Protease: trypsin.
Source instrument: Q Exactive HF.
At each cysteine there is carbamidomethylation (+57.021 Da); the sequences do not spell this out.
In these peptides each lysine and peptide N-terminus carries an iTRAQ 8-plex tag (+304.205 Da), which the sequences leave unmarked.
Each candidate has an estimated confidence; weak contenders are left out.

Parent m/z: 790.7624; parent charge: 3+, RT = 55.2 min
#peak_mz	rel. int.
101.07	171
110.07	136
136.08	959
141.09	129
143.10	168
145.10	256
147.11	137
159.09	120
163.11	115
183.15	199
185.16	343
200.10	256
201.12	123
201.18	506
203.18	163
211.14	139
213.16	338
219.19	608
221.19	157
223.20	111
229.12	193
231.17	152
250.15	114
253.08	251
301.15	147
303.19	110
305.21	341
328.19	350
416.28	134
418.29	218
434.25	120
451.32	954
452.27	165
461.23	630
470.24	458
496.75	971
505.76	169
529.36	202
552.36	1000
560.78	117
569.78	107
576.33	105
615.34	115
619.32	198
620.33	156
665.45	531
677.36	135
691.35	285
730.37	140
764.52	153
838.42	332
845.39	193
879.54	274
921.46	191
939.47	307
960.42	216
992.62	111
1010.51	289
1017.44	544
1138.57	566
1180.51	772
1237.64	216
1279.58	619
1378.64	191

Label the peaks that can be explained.
* 451.32 = y1
* 552.36 = y2
* 665.45 = y3
* 764.52 = y4
* 879.54 = y5
* 992.62 = y6
* 615.34 = b2
* 730.37 = b3
* 845.39 = b4
* 960.42 = b5
* 1017.44 = b6
* 1180.51 = b7
* 1279.58 = b8
* 1378.64 = b9
* 328.19 = int(VID)
* 136.08 = immonium Y
* 305.21 = intact tag

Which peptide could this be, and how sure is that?
FYDDN[Deamidated]GYVVIDVLTK (0.99)

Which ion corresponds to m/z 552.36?
The peak at m/z 552.36 belongs to y2, i.e. the last 2 residues (TK), charge 1+.